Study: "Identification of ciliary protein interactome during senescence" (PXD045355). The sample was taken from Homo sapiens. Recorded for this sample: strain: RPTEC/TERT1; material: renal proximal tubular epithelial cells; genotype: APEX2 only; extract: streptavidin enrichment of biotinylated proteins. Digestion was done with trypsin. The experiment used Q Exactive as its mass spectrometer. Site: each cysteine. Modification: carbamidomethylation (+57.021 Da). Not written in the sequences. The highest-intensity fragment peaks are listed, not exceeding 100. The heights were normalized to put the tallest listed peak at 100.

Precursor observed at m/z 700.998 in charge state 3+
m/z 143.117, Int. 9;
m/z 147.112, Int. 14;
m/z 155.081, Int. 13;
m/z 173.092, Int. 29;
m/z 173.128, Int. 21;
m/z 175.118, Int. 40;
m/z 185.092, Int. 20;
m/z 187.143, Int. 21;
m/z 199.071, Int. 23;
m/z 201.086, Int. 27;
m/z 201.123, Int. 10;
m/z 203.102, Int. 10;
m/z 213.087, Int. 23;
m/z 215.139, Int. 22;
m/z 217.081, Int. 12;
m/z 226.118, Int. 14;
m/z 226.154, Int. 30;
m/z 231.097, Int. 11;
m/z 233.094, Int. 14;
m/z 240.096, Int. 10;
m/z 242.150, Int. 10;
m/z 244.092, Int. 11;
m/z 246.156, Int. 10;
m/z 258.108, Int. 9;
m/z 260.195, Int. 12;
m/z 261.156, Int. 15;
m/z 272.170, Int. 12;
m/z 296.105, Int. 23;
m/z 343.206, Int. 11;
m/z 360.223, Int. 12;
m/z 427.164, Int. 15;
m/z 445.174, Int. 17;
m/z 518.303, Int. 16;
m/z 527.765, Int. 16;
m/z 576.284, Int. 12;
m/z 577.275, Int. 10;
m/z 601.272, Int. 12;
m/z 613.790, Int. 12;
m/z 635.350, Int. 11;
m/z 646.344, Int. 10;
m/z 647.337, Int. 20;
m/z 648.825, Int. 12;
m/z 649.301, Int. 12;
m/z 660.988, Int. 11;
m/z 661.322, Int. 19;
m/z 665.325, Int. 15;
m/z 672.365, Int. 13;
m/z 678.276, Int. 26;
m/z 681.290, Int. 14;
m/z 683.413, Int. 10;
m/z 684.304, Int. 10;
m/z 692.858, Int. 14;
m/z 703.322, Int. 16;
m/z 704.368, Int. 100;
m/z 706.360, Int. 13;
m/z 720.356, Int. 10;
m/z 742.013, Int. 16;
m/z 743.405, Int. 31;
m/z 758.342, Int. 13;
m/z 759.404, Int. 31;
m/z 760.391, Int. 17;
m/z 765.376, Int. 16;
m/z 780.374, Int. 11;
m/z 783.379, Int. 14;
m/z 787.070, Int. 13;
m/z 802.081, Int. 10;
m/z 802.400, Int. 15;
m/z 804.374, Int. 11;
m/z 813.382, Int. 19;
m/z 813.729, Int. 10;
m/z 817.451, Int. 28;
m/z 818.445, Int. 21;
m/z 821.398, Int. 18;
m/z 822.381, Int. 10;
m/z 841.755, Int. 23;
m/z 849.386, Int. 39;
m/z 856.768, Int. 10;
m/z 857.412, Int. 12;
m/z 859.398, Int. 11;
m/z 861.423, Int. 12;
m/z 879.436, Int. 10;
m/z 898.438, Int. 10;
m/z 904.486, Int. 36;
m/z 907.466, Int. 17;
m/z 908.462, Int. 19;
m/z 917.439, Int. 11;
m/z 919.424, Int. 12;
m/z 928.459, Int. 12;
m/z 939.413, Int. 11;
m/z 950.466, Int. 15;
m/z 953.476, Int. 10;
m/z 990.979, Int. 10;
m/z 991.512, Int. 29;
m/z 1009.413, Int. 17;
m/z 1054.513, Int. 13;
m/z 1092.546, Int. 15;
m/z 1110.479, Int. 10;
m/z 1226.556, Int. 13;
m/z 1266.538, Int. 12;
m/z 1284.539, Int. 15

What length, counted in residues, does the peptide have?
Number of residues: 17.

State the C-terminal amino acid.
Arginine (R).

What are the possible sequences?
ERWETFCTSSLGETNKR
Probability: 99%

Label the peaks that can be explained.
- y6+, 704.368
- y1+, 175.118
- b6+, 849.386
- y8+, 904.486
- y9+, 991.512
- y7+, 817.451
- y5+, 647.337
- a6+, 821.398
- b7+, 1009.413
- y4+, 518.303
- y10+, 1092.546
- b10+, 1284.539
- b4+, 601.272
- b10-H2O+, 1266.538
- b5-H2O+, 684.304
- b8+, 1110.479

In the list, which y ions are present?
y1, y4, y5, y6, y7, y8, y9 and y10.

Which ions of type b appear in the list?
b4, b6, b7, b8 and b10.